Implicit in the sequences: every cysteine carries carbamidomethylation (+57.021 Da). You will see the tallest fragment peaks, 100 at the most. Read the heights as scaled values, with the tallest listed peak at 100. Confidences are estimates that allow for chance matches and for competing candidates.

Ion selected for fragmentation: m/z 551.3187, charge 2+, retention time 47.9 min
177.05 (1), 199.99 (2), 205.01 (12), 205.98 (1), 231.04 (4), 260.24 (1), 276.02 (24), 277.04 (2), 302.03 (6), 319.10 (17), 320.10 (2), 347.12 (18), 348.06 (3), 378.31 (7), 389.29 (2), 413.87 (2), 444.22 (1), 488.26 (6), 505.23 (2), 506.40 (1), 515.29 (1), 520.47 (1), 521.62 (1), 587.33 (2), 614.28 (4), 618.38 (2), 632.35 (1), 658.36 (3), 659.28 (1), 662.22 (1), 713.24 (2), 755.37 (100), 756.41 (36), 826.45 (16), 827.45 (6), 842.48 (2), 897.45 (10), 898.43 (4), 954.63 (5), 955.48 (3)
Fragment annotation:
205.01	b(2)
276.02	b(3)
319.10	a(4)
347.12	b(4)
378.31	y(7)++
389.29	y(3)
413.87	y(8)++
444.22	b(5)
488.26	y(4)
587.33	y(5)
614.28	b(7)
658.36	y(6)
659.28	y(6) iso1
755.37	y(7)
756.41	y(7) iso1
826.45	y(8)
827.45	y(8) iso1
897.45	y(9)
898.43	y(9) iso1
954.63	y(10)
955.48	b(10)
Ranked matches:
1. FGAAPAVVELK (99%)
Formula: C52H84N12O14 | Calculated monoisotopic mass: 1100.6230 Da | Bond coverage: 9 of 10 | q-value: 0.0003 | Precursor neutral mass: 1100.623 Da | Residues the ladder does not order: E9-L10

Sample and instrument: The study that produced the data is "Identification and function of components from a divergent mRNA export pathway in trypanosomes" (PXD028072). Source species: Trypanosoma cruzi Dm28c. The study looks for protein interactors of the mRNA export factors TcSub2 and TceIF4AIII in Trypanosoma cruzi, to find new parts of the trypanosome mRNA maturation and export machinery. Each bait purification is paired with a wild-type control purification. Experimental condition: strain: Dm28c; treatment: pull-down bait TcSub2. Digestion of the proteins employed trypsin. MS instrument: LTQ Orbitrap XL ETD. Fragment tolerance: 0.5 m/z.